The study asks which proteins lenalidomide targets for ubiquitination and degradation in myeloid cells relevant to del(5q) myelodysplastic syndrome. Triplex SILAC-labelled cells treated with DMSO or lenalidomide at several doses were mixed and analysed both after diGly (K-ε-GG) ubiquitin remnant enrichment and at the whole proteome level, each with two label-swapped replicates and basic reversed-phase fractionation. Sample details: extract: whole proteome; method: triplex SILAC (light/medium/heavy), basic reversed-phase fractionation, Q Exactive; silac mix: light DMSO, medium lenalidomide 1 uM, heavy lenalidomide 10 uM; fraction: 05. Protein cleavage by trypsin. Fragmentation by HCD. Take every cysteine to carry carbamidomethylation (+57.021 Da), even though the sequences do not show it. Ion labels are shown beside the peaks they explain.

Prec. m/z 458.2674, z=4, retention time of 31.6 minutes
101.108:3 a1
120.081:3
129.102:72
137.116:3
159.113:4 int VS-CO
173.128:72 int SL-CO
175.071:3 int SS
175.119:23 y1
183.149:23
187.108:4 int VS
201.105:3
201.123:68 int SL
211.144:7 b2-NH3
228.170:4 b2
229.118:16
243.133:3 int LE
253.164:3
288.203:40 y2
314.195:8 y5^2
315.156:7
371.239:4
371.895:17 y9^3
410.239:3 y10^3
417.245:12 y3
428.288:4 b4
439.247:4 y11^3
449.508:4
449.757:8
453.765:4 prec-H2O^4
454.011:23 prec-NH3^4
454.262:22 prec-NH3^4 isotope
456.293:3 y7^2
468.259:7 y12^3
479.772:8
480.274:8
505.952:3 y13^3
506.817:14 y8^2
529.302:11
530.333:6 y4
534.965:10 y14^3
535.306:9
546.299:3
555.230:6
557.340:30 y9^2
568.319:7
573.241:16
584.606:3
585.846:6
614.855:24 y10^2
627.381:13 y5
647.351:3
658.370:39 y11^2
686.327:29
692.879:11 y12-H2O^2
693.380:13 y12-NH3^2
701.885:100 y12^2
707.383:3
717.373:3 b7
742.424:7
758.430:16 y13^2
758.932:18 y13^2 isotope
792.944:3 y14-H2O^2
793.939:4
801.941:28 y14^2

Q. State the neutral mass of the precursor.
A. Neutral mass: 1829.040 Da; formula: (m/z − 1.00728) × 4.

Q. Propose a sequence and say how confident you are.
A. KVSLSSDTTRKPLEIR
Est. probability: 99%

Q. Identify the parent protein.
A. RAD51-associated protein 1 (RAD51AP1, Q96B01), residues 278 to 293.

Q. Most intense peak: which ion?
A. At m/z 701.885: y12^2, corresponding to the last 12 residues (SSDTTRKPLEIR), charge 2+.

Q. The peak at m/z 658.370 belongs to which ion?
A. m/z 658.370 is due to y11^2, that is, the last 11 residues (SDTTRKPLEIR), charge 2+.

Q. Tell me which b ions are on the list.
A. b2, b4 and b7.